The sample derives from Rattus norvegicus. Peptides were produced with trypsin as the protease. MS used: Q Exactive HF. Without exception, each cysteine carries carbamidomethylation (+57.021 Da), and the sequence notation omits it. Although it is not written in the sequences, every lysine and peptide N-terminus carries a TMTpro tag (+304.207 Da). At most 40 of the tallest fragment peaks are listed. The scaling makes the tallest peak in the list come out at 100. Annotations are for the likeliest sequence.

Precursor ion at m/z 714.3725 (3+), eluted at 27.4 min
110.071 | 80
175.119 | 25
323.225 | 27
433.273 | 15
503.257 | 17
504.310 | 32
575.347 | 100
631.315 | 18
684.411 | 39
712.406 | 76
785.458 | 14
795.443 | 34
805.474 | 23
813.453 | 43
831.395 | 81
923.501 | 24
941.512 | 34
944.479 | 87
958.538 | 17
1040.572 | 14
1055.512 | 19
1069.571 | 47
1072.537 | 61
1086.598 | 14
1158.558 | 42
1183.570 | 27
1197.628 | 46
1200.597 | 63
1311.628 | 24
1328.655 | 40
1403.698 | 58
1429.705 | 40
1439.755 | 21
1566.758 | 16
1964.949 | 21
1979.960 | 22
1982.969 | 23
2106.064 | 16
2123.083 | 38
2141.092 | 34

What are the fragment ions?
175.119 -> y1 | 503.257 -> y4 | 631.315 -> y5 | 831.395 -> y7 | 944.479 -> y8 | 1072.537 -> y9 | 1200.597 -> y10 | 1328.655 -> y11 | 1429.705 -> y12 | 1566.758 -> y13 | 433.273 -> b1 | 504.310 -> b2 | 575.347 -> b3 | 712.406 -> b4 | 813.453 -> b5 | 941.512 -> b6 | 1069.571 -> b7 | 1197.628 -> b8 | 1439.755 -> b10 | 1055.512 -> y9-NH3 | 1183.570 -> y10-NH3 | 1311.628 -> y11-NH3 | 795.443 -> b5-H2O | 923.501 -> b6-H2O | 684.411 -> a4 | 785.458 -> a5 | 2141.092 -> prec | 110.071 -> imm. H

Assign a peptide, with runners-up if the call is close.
{"QAAHTQQQLEAQAQER": 0.99}

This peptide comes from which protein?
Pericentrin (Pcnt, A0ABK0LT86), residues 2401 to 2416; it is shared, with other genes numbering 1.

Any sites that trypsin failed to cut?
None present.